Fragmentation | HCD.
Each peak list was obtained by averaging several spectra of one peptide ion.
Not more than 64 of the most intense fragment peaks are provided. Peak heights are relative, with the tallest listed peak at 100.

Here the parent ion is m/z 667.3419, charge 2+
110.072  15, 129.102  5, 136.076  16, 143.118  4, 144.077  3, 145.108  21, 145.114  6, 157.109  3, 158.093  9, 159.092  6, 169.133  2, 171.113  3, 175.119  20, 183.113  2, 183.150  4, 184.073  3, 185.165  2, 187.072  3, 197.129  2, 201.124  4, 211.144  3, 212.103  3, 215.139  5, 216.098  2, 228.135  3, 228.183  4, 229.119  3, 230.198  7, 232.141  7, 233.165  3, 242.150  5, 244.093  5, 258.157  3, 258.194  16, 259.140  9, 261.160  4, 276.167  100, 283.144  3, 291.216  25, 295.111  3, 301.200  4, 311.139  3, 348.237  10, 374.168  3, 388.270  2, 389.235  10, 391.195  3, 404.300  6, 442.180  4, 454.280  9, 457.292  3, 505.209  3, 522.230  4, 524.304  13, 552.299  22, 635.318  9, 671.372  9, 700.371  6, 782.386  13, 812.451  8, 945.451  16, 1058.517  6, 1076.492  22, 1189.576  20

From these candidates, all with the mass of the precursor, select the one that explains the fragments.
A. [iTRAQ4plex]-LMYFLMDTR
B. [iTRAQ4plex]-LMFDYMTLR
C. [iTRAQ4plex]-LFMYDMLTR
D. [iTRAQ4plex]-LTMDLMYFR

Candidate A.

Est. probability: 0.99
Peak annotations: 175.12 -> y1, 276.17 -> y2, 391.20 -> y3, 522.23 -> y4, 635.32 -> y5, 782.39 -> y6, 945.45 -> y7, 1076.49 -> y8, 258.19 -> b1, 389.24 -> b2, 552.30 -> b3, 812.45 -> b5, 1058.52 -> b7, 157.11 -> y1-H2O, 158.09 -> y1-NH3, 258.16 -> y2-H2O, 259.14 -> y2-NH3, 374.17 -> y3-NH3, 505.21 -> y4-NH3, 230.20 -> a1, 524.30 -> a3, 233.17 -> internal FL-CO, 261.16 -> internal FL, 283.14 -> internal YF-CO, 295.11 -> internal MY, 311.14 -> internal YF, 442.18 -> internal MYF, 136.08 -> imm Y, 145.11 -> cleaved tag